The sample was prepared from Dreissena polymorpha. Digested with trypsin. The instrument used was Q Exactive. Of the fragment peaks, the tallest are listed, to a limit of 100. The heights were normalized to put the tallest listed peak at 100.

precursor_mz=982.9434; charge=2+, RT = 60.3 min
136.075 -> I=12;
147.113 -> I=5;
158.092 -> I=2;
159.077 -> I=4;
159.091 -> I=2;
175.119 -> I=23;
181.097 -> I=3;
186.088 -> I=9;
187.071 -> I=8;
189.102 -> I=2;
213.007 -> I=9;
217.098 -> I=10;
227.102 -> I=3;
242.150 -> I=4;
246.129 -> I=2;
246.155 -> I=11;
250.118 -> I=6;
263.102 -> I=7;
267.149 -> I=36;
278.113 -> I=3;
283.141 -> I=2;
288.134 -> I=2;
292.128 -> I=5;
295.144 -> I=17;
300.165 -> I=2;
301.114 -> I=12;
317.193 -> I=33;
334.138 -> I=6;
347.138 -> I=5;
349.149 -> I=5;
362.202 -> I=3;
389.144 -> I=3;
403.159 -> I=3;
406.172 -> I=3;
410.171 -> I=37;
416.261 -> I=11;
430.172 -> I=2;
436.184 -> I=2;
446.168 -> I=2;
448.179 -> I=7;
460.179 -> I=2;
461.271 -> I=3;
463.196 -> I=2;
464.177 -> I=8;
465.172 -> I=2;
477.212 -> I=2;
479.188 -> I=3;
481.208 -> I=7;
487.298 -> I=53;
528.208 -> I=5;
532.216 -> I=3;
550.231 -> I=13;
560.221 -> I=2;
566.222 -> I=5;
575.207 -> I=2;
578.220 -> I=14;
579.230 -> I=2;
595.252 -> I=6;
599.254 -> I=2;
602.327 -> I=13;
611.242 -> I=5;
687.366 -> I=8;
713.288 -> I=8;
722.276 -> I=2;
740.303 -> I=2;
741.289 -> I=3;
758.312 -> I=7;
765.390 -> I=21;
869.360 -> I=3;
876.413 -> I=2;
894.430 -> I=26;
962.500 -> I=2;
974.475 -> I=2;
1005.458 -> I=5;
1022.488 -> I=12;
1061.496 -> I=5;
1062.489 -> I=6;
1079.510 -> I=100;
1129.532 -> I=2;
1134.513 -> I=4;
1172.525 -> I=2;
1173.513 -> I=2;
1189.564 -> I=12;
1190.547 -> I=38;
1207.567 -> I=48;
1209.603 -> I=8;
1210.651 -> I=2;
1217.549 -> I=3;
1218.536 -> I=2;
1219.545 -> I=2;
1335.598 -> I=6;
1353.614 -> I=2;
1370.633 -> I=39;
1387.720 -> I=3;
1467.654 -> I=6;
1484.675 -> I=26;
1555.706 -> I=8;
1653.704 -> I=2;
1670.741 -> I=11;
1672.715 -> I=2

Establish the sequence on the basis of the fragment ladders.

The precursor is at m/z 982.9434, its charge is 2+, and its neutral mass is 1963.872 Da.

We read the y series from the C-terminus, starting from water plus a proton (19.018):
y1 175.119: +156.101 = R
y2 246.155: +71.036 = A
y3 317.193: +71.038 = A
y4 416.261: +99.068 = V
y5 487.298: +71.037 = A
y6 602.327: +115.029 = D
y7 765.390: +163.063 = Y
y8 894.430: +129.040 = E
y9 1022.488: +128.058 = Q
y10 1079.510: +57.022 = G
y11 1207.567: +128.057 = Q
y12 1370.633: +163.066 = Y
y13 1484.675: +114.042 = N
y14 1555.706: +71.031 = A
y15 1670.741: +115.035 = D
Spacing between the final y ion and MH+: 294.14 = possibly F + F

b series from the N-terminal end, starting value H+ (1.007):
b2 295.144: +294.137 = possibly F + F
b3 410.171: +115.027 = D
b4 481.208: +71.037 = A
b5 595.252: +114.044 = N
b6 758.312: +163.060 = Y

The steps fix (294.137 Da)DANYQGQEYDAVAAR, where a mass stands for residues that they leave open.

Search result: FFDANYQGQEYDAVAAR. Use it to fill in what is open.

The gap of 294.137 is FF, calculated 294.137.
Calculated mass 1963.870 Da; observed 1963.872 Da.

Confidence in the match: 0.99
What each peak is: 136.075 Y immonium, 158.092 y1-NH3, 159.077 internal DA-CO, 175.119 y1, 186.088 internal AN, 187.071 internal DA, 242.150 internal AVA, 246.155 y2, 250.118 internal NY-CO, 263.102 internal FD, 267.149 a2, 278.113 internal NY, 292.128 internal YQ, 295.144 b2, 300.165 y3-NH3, 301.114 internal DAN, 317.193 y3, 334.138 internal FDA, 349.149 internal ANY, 406.172 internal NYQ, 410.171 b3, 416.261 y4, 448.179 internal FDAN, 463.196 b4-H2O, 464.177 internal DANY, 477.212 internal ANYQ, 481.208 b4, 487.298 y5, 578.220 b5-NH3, 595.252 b5, 602.327 y6, 740.303 b6-H2O, 741.289 b6-NH3, 758.312 b6, 765.390 y7, 876.413 y8-H2O, 894.430 y8, 1005.458 y9-NH3, 1022.488 y9, 1061.496 y10-H2O, 1062.489 y10-NH3, 1079.510 y10, 1189.564 y11-H2O, 1190.547 y11-NH3, 1207.567 y11, 1353.614 y12-NH3, 1370.633 y12, 1467.654 y13-NH3, 1484.675 y13, 1555.706 y14, 1653.704 y15-NH3, 1670.741 y15